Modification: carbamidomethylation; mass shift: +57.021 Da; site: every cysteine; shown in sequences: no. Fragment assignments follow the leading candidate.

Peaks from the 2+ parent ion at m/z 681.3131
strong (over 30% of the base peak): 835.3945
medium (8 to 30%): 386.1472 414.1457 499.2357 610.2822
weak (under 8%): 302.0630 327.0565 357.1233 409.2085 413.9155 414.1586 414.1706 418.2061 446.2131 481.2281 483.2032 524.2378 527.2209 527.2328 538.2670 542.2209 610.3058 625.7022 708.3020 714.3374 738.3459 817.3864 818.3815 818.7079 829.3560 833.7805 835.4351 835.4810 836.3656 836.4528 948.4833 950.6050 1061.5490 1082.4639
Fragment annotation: 409.2085 = y3 +DFK; 610.2822 = y5 +SN; 738.3459 = y7 +GA; 835.3945 = y8 +P; 418.2061 = y8++; 948.4833 = y9 +I; 1061.5490 = y10 +L; 414.1457 = b3 +Y[+79.9663]GL; 527.2209 = b4 +I; 817.3864 = y8-H2O; 818.3815 = y8-NH3; 386.1472 = a3; 499.2357 = a4; 542.2209 = int PGASND
Putative peptide: Y[+79.9663]GLIPGASNDFK (confident)
Mods: phosphorylation on Y1 | Error: +3.8 ppm | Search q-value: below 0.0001 | Protein: Zinc finger and BTB domain-containing protein 10 (ZBTB10, Q96DT7) | Stretches of unproven order: Y1-G2, G6-A7, S8-N9, D10-K12

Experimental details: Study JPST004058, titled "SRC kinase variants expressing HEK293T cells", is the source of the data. Organism(s): Homo sapiens. Experimental condition: strain: HEK293T; material: cell lysate; extract: TiO2 phosphopeptide enrichment. Cleavage enzyme: trypsin.